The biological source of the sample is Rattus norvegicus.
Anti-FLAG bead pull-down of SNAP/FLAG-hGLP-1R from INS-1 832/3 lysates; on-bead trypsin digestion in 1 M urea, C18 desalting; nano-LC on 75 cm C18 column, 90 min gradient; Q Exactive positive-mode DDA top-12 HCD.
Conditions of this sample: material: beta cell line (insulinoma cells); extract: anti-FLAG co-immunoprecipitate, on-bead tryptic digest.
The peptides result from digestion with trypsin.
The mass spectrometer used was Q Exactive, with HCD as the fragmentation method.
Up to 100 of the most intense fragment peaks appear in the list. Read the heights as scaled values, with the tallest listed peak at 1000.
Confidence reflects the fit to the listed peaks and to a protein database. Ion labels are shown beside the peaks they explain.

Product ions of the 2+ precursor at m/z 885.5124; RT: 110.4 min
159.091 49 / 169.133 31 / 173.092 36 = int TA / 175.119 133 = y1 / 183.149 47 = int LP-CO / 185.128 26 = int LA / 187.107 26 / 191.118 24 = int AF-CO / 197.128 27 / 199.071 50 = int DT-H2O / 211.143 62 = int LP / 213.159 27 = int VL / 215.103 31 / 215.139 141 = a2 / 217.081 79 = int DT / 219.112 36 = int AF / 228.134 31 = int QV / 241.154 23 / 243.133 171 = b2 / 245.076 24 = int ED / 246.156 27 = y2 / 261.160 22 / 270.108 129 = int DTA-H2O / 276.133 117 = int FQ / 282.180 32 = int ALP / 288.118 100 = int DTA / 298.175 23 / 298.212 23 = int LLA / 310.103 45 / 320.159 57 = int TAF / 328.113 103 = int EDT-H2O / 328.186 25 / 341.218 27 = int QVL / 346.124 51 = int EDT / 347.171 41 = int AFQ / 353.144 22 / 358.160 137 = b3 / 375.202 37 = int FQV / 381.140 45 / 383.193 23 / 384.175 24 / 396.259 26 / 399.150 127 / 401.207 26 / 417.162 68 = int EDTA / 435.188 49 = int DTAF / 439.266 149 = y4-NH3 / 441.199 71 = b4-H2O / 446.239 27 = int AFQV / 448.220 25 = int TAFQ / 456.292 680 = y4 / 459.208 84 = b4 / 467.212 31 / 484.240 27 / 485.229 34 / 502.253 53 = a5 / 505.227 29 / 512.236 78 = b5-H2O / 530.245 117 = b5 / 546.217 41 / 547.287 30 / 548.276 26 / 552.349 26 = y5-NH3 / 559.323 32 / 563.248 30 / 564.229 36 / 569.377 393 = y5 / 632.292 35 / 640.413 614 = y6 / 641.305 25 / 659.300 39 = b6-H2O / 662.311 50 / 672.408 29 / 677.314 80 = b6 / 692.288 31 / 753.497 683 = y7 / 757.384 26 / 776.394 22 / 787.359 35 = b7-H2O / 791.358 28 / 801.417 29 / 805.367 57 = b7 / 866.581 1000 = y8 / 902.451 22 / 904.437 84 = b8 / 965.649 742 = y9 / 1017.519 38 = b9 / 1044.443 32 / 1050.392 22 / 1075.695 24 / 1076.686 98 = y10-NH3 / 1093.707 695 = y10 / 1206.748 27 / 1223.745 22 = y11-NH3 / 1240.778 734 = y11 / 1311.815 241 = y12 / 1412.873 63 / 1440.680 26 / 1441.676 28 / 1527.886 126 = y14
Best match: LEDTAFQVLLALPLAR (almost certain, 99%)
Elemental formula: C82H136N20O23
Matched intensity: 86%
Backbone bonds with an ion: 13 of 15
From protein: Leucine-rich PPR motif-containing protein, mitochondrial (Lrpprc, Q5SGE0)
Position in protein: 349-364
Taxon: Rattus norvegicus
Observed mass: 1769.010 Da
Residues whose order the peaks leave open: L1-E2, P13-L14